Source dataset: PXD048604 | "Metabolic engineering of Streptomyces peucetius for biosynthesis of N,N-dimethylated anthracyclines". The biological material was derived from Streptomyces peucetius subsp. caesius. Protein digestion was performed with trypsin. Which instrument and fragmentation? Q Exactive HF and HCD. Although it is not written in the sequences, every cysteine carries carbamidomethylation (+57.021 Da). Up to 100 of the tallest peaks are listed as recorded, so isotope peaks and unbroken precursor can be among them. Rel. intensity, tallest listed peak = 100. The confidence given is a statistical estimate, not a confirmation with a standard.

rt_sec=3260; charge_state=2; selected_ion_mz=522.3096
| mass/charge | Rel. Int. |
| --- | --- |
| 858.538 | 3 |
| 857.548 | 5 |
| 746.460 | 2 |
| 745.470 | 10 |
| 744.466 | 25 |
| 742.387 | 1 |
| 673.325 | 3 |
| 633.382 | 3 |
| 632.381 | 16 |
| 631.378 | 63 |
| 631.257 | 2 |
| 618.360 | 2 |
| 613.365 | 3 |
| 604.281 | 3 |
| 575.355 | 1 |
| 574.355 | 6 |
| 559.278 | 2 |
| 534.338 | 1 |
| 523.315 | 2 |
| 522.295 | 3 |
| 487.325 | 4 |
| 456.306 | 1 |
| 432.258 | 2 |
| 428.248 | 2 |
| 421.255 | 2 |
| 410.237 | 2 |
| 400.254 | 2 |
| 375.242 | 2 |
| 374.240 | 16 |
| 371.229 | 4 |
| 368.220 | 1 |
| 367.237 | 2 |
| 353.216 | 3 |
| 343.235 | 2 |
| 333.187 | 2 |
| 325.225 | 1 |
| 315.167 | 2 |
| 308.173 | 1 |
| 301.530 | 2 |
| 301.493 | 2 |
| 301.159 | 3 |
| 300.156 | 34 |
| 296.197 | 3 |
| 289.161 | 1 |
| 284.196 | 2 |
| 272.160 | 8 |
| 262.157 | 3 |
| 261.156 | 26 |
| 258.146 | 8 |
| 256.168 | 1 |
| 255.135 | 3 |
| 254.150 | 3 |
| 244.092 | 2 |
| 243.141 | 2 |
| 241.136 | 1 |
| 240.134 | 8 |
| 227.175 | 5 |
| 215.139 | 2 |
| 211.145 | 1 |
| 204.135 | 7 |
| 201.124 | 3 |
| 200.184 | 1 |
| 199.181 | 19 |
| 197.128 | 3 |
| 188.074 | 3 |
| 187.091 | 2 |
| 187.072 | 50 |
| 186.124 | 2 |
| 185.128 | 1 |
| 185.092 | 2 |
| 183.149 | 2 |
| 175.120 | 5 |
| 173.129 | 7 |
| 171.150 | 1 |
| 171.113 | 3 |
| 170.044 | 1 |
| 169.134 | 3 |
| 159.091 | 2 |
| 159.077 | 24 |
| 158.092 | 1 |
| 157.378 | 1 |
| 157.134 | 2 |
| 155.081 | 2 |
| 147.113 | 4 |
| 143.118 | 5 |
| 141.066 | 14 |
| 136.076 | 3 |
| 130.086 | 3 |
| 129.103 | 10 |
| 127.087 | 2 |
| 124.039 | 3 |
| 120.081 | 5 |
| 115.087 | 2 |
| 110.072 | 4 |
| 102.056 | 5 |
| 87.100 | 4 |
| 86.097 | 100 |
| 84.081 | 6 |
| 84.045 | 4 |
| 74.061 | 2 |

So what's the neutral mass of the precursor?
Multiplying (m/z − 1.00728) by 2 gives a neutral mass of 1042.605 Da.

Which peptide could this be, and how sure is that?
GELLGSLLGGK
Confidence: near certain

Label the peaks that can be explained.
147.113  y1
204.135  y2
261.156  y3
374.240  y4
487.325  y5
574.355  y6
631.378  y7
744.466  y8
857.548  y9
187.072  b2
300.156  b3
129.103  y1-H2O
130.086  y1-NH3
186.124  y2-H2O
613.365  y7-H2O
159.077  a2
272.160  a3
143.118  int. LG-CO
171.113  int. LG
173.129  int. SL-CO
199.181  int. LL-CO
201.124  int. SL
227.175  int. LL
240.134  int. LGS-H2O
258.146  int. LGS
284.196  int. LLG
371.229  int. LLGS
84.045  imm E-H2O
84.081  imm K-NH3
86.097  imm L/I
102.056  imm E
87.100  imm L/I iso1
188.074  b2 iso1
200.184  int. LL-CO iso1
241.136  int. LGS-H2O iso1
262.157  y3 iso1
301.159  b3 iso1
375.242  y4 iso1
575.355  y6 iso1
632.381  y7 iso1
633.382  y7 iso2
745.470  y8 iso1
Likely co-fragmented peptide: HGLLLESPLWENR [z=3] - y1 175.120, y2 289.161, b3 308.173, b4 421.255, b5 534.338, y4 604.281